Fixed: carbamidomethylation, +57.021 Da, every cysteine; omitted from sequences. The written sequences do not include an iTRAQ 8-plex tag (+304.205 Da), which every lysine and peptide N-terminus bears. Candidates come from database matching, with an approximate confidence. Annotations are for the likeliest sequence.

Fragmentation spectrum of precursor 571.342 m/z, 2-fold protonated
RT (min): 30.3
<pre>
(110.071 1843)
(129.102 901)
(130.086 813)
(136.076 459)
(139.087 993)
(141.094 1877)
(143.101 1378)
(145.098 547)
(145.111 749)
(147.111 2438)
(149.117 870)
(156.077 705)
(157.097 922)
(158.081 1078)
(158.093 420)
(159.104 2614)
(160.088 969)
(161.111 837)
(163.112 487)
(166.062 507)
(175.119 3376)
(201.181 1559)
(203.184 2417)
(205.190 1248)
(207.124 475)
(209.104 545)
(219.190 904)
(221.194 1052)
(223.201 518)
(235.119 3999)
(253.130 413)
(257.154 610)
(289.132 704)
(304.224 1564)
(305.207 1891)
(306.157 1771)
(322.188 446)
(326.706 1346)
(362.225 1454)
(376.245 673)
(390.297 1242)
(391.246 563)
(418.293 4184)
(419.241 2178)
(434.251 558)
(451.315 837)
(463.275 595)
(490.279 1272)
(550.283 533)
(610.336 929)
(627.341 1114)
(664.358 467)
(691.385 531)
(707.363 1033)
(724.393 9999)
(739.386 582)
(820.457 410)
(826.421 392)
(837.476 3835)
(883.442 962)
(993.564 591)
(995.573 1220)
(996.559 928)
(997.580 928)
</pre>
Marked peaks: y_6 (724.393), b_1 (418.293), y_1 (175.119), y_3 (419.241), immonium H (110.071), y_2 (306.157), b_4++ (362.225), y_4 (490.279), a_1 (390.297), y_5 (627.341), y_6-NH3 (707.363), y_2-NH3 (289.132), int PHAIM (550.283), int HAI (322.188), y_1-NH3 (158.093)
Putative IDs: {"LPHAIMR": "high"}
Modified residues: only the fixed ones; Chemical formula: C44[13C]7H88N15[15N]O11S; Calculated mass: 1140.6744 Da; Intensity explained: 37%; Backbone bonds with an ion: 6 of 6; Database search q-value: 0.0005; Precursor neutral mass: 1140.669 Da; Specificity: one end was not made by the enzyme

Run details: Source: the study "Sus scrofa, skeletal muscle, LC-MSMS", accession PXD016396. Source species: Sus scrofa domesticus. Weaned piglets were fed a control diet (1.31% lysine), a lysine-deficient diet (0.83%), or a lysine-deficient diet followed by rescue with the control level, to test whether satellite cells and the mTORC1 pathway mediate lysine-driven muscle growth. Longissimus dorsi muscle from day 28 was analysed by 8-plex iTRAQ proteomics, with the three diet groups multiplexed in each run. Conditions of this sample: run type: fraction series; strain: Duroc x Landrace x Large White crossbred; material: longissimus dorsi skeletal muscle; multiplexed diets: control (1.31% lysine), lysine deficiency (0.83% lysine), lysine rescue, pooled reference; fraction: 12. Proteolytic enzyme: trypsin. Fragment spectra were generated by HCD and measured on Orbitrap Fusion.